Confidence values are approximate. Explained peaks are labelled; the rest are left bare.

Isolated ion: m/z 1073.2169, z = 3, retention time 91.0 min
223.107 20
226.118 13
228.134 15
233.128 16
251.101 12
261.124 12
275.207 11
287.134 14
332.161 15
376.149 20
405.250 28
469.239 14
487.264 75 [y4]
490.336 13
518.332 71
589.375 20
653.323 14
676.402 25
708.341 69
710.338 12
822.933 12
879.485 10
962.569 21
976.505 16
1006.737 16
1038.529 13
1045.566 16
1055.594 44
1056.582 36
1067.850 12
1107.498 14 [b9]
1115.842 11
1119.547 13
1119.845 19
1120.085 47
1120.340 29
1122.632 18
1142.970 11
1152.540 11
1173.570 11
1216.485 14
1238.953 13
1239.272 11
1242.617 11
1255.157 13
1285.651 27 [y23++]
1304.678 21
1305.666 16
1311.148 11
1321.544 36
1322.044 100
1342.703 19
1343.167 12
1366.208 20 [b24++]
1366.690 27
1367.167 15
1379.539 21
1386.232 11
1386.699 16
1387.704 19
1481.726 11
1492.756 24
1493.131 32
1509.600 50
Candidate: KENYLSEQDFVSVFGITRGQFTALPGWK, 0.60

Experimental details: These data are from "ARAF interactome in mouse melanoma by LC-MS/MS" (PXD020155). The sample was prepared from Mus musculus. Sample details: strain: NRAS-mutated mouse melanoma cells; material: cultured melanoma cells; medium: HAM F-12 with 10% fetal bovine serum; extract: anti-ARAF immunoprecipitation, on-bead tryptic digest. Proteolysis: trypsin. Acquired on Q Exactive HF-X with HCD.